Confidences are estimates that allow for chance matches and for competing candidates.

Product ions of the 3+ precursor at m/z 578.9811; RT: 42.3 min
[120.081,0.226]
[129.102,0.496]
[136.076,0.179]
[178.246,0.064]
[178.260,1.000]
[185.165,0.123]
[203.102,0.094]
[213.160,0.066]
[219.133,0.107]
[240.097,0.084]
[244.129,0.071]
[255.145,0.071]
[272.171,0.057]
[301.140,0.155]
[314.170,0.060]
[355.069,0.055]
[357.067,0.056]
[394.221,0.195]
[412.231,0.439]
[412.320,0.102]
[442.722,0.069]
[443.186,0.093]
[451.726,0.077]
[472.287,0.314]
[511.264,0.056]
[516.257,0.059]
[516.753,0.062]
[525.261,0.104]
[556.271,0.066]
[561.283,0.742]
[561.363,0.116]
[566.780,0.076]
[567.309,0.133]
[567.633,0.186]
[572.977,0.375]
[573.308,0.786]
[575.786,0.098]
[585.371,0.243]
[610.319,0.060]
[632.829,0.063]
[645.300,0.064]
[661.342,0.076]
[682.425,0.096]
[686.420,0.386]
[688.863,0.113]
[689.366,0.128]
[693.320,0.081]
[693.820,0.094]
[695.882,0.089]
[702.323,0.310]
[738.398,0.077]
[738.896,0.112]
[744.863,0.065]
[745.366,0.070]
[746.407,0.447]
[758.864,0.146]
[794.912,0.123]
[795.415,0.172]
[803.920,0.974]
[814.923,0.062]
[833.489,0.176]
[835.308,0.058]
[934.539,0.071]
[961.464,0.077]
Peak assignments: 272.17 = y2 +PR, 472.29 = y4 +SL, 585.37 = y5 +L, 686.42 = y6 +T, 833.49 = y7 +F, 934.54 = y8 +T, 695.88 = y11++ +YRH, 746.41 = y12++ +T, 803.92 = y13++ +D, 244.13 = b2 +KD, 451.73 = b7++, 525.26 = b8++ +F, 575.79 = b9++ +T, 255.15 = y2-NH3, 794.91 = y13-H2O++, 442.72 = b7-H2O++, 516.26 = b8-H2O++, 516.75 = b8-NH3++, 566.78 = b9-H2O++, 572.98 = prec-H2O+++, 573.31 = prec-NH3+++, 120.08 = immonium F, 136.08 = immonium Y, 795.42 = y13-H2O++ isotope
Hits:
- KDTYRHTFTLSLPR (0.99)
Elemental formula: C78H123N23O22; Mass error: +0.1 ppm; Matched intensity: 46%; Source protein: Macrophage colony-stimulating factor 1 receptor (CSF1R, P07333); Protein's organism: Homo sapiens; Residues the ladder does not order: Y4-H6, S11-L12, P13-R14

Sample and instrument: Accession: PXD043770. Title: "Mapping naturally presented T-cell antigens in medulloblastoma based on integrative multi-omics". Derived from Homo sapiens. Enzyme: none (no digestion step). How were the spectra acquired? On Orbitrap Fusion Lumos, using HCD.